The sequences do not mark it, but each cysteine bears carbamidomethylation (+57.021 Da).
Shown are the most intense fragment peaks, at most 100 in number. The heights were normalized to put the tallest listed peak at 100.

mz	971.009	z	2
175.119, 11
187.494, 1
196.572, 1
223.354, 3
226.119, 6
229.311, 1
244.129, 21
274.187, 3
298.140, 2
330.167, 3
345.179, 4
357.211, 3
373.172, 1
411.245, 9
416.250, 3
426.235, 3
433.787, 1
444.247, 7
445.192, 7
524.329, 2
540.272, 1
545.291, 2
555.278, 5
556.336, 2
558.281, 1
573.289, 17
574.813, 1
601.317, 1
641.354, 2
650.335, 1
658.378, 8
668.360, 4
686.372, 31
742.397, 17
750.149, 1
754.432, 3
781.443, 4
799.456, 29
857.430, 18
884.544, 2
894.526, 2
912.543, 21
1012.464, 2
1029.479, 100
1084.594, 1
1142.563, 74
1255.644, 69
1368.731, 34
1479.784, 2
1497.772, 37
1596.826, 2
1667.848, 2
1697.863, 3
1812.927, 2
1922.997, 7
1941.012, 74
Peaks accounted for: {"y1": 175.119, "b2-H2O": 226.119, "b2": 244.129, "y2": 274.187, "int(TVE)": 330.167, "b3": 345.179, "y3": 411.245, "a4": 416.250, "b4-H2O": 426.235, "b4": 444.247, "int(DTVE)": 445.192, "y4": 524.329, "a5": 545.291, "b5-H2O": 555.278, "b5": 573.289, "a6": 658.378, "b6-H2O": 668.360, "b6": 686.372, "y6": 742.397, "b7-H2O": 781.443, "b7": 799.456, "y7": 857.430, "a8": 884.544, "b8-H2O": 894.526, "b8": 912.543, "y9-NH3": 1012.464, "y9": 1029.479, "b10": 1084.594, "y10": 1142.563, "y11": 1255.644, "y12": 1368.731, "y13": 1497.772, "y14": 1596.826, "b15": 1667.848, "y16": 1812.927, "prec": 1941.012}
Assignment: KDTVEILLGDDSMLHVR
Match probability: 0.99
PTMs: none
Elemental formula: C83H141N23O28S
Backbone bonds with an ion: 14 of 16
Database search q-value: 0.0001
Protein: DNA polymerase sliding clamp (pcn, A0A060HU81)
Position in protein: 86-102
Neutral mass: 1940.003 Da
Order taken from the database: G9-D10, S12-M13

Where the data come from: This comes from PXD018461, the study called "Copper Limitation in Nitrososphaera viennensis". Source species: Nitrososphaera viennensis EN76. Conditions of this sample: strain: EN76; material: cells; treatment: copper limitation (TETA chelator); time: 13 days; extract: TRIzol protein extract. The protease used was trypsin. Instrument for these spectra: Q Exactive Plus. These are deconvoluted peaks, so an ion of higher charge, the precursor included, can appear at its 1+ m/z.